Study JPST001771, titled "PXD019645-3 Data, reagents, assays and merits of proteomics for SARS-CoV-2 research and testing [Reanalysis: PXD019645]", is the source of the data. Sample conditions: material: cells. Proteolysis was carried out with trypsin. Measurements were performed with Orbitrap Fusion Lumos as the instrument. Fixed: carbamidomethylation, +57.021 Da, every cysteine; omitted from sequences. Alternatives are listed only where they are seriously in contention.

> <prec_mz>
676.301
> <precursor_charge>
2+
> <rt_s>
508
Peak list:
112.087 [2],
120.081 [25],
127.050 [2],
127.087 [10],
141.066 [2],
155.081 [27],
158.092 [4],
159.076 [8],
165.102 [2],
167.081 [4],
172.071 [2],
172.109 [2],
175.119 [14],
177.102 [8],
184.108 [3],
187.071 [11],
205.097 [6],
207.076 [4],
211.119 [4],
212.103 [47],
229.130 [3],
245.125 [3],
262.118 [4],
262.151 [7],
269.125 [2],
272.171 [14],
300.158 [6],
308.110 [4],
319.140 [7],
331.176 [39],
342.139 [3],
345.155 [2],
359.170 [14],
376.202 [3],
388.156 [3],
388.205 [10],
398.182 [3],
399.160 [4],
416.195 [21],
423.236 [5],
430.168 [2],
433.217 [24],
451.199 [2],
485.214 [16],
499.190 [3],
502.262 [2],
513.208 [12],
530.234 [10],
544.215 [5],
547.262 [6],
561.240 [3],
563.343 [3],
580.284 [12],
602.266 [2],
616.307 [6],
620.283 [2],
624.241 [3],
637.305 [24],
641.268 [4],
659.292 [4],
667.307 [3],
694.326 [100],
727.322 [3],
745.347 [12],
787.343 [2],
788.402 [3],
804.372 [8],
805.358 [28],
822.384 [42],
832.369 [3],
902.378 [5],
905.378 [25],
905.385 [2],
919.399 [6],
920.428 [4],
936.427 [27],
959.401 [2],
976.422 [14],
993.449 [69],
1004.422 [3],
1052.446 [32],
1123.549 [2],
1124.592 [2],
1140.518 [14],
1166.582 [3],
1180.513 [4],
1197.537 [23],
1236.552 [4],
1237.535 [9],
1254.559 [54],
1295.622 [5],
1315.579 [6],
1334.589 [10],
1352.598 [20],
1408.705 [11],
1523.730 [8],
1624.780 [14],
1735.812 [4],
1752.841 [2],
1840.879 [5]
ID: DAIFCENTEPR
Conf.: high
Not ruled out: -
Mods: only the fixed ones; Elemental formula: C56H86N16O21S; Monoisotopic mass: 1350.5874 Da; Bonds covered: 8 of 10; Precursor neutral mass: 1350.587 Da; Order not fixed by the main ion series: D1-A2, T8-E9
Identified fragments: 175.119 y1 | 272.171 y2 | 502.262 y4 | 616.307 y5 | 745.347 y6 | 905.378 y7 | 1052.446 y8 | 187.071 b2 | 300.158 b3 | 158.092 y1-17 | 159.076 a2 | 112.087 imm(R-17) | 120.081 imm(F)